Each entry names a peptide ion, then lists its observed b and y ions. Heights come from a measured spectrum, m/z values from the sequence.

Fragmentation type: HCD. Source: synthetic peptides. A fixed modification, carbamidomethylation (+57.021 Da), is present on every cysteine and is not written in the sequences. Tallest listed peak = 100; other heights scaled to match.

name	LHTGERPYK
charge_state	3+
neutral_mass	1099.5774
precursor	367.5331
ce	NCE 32
    147.113	37 [y1]
    204.118	4 [y3^2]
    251.150	100 [b2]
    282.169	4 [y4^2]
    310.176	13 [y2]
    346.690	4 [y5^2]
    347.685	4 [b6^2]
    352.198	4 [b3]
    375.201	17 [y6^2]
    396.212	3 [b7^2]
    425.725	53 [y7^2]
    494.254	14 [y8^2]
    563.330	16 [y4]
    692.373	13 [y5]
    749.394	77 [y6]
    850.442	39 [y7]
//

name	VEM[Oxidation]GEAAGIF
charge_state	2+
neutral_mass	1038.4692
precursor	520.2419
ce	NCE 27
    166.086	100 [y1]
    229.118	3 [b2]
    279.170	9 [y2]
    336.192	2 [y3]
    376.154	2 [b3]
    433.175	2 [b4]
    562.218	5 [b5]
    633.255	8 [b6]
    704.292	5 [b7]
    761.313	56 [b8]
    874.398	13 [b9]
//

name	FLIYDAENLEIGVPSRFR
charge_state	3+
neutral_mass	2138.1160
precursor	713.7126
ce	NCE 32
    175.119	4 [y1]
    261.160	50 [b2]
    322.187	1 [y2]
    331.690	1 [y5^2]
    374.244	7 [b3]
    409.735	1 [y7^2]
    466.277	5 [y8^2]
    530.799	2 [y9^2]
    537.307	2 [b4]
    587.341	3 [y10^2]
    644.362	12 [y11^2]
    662.373	5 [y5]
    708.883	8 [y12^2]
    744.402	51 [y13^2]
    801.915	47 [y14^2]
    818.463	3 [y7]
    883.447	100 [y15^2]
    939.989	74 [y16^2]
    996.531	7 [y17^2]
    1060.590	1 [y9]
//

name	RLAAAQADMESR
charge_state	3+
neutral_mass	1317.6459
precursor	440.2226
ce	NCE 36
    175.119	22 [y1]
    242.156	4 [b5^2]
    261.621	1 [y4^2]
    262.151	52 [y2]
    270.192	3 [b2]
    306.185	1 [b6^2]
    341.230	16 [b3]
    391.194	27 [y3]
    412.267	100 [b4]
    483.304	81 [b5]
    522.234	58 [y4]
    611.362	32 [b6]
    637.261	42 [y5]
    682.399	1 [b7]
    708.298	38 [y6]
    797.426	10 [b8]
    836.357	1 [y7]
//

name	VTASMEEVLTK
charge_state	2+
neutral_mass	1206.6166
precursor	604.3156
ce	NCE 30
    147.113	10 [y1]
    201.123	48 [b2]
    248.160	13 [y2]
    272.160	1 [b3]
    359.193	3 [b4]
    361.245	16 [y3]
    425.223	4 [y7^2]
    460.313	11 [y4]
    468.739	3 [y8^2]
    490.233	1 [b5]
    504.258	1 [y9^2]
    554.781	4 [y10^2]
    589.356	13 [y5]
    718.398	32 [y6]
    748.318	3 [b7]
    849.439	27 [y7]
    936.471	60 [y8]
    1007.508	100 [y9]
    1108.555	32 [y10]
//

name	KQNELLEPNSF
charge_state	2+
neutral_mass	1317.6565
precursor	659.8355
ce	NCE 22
    166.086	5 [y1]
    253.118	13 [y2]
    257.161	1 [b2]
    367.161	3 [y3]
    371.204	1 [b3]
    428.232	1 [b7^2]
    464.214	75 [y4]
    476.759	1 [b8^2]
    500.246	4 [b4]
    533.780	2 [b9^2]
    577.296	16 [b10^2]
    593.257	16 [y5]
    613.330	10 [b5]
    706.341	3 [y6]
    726.414	32 [b6]
    819.425	3 [y7]
    855.457	100 [b7]
    948.467	1 [y8]
    952.510	2 [b8]
    1062.510	1 [y9]
    1066.553	13 [b9]
    1153.585	4 [b10]
//

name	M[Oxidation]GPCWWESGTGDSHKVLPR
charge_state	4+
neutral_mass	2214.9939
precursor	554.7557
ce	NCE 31
    175.119	5 [y1]
    205.064	5 [b2]
    272.172	14 [y2]
    370.540	1 [y10^3]
    375.243	4 [y6^2]
    385.256	15 [y3]
    418.558	1 [y12^3]
    418.759	10 [y7^2]
    462.148	13 [b4]
    476.272	4 [y8^2]
    484.324	15 [y4]
    504.783	18 [y9^2]
    555.307	39 [y10^2]
    583.817	41 [y11^2]
    612.419	13 [y5]
    627.333	100 [y12^2]
    648.227	19 [b5]
    691.855	28 [y13^2]
    749.478	4 [y6]
    784.894	2 [y14^2]
    834.306	14 [b6]
    836.510	5 [y7]
    1008.559	4 [y9]
//

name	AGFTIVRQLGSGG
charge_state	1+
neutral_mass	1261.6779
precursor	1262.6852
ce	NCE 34
    276.134	26 [b3]
    377.182	85 [b4]
    390.198	8 [y5]
    490.266	49 [b5]
    518.257	10 [y6]
    589.334	27 [b6]
    674.358	22 [y7]
    745.436	100 [b7]
    773.426	18 [y8]
    873.494	20 [b8]
    886.510	13 [y9]
    986.578	10 [b9]
    987.558	9 [y10]
    1043.600	10 [b10]
    1130.632	6 [b11]
    1187.653	13 [b12]
//

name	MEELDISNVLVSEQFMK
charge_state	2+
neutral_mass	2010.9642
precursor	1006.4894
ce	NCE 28
    147.113	12 [y1]
    261.090	15 [b2]
    278.153	11 [y2]
    390.133	44 [b3]
    618.244	47 [b5]
    731.328	20 [b6]
    769.355	76 [y6]
    868.423	54 [y7]
    981.507	95 [y8]
    1031.471	17 [b9]
    1080.576	38 [y9]
    1194.619	14 [y10]
    1281.651	100 [y11]
    1509.762	19 [y13]
//

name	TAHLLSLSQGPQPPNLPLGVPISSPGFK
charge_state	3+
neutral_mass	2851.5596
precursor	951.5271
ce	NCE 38
    147.113	7 [y1]
    173.092	1 [b2]
    294.181	12 [y2]
    310.151	77 [b3]
    351.203	9 [y3]
    416.732	3 [y8^2]
    423.235	62 [b4]
    448.255	100 [y4]
    466.266	1 [y9^2]
    504.777	3 [b10^2]
    535.287	22 [y5]
    536.319	41 [b5]
    617.333	1 [b12^2]
    622.320	29 [y6]
    623.351	30 [b6]
    735.404	5 [y7]
    736.435	14 [b7]
    810.461	27 [y16^2]
    823.467	10 [b8]
    832.456	98 [y8]
    931.525	6 [y9]
    951.526	12 [b9]
    951.528	12 [y19^2]
    988.546	17 [y10]
    1008.547	16 [b10]
    1101.630	5 [y11]
    1105.600	2 [b11]
    1198.683	39 [y12]
    1233.659	14 [b12]
    1311.767	2 [y13]
    1425.810	2 [y14]
    1522.863	3 [y15]
    1619.916	4 [y16]
//